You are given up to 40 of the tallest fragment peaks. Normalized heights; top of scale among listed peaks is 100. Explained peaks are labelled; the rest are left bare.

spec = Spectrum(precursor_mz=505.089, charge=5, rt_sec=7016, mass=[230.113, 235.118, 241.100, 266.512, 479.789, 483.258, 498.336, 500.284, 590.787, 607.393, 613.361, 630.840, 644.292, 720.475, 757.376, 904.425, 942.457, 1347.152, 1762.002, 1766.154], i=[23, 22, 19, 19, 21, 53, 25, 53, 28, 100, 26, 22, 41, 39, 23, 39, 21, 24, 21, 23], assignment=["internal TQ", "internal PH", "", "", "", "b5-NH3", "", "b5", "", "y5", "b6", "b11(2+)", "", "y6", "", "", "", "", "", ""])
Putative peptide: KGSLNINEFKELATQQLPHLLK, probability 60%
Observed mass: 2520.409 Da

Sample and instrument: This sample is of Mus musculus origin. Proteins were proteolysed with trypsin. Acquisition: HCD on Orbitrap Exploris 480.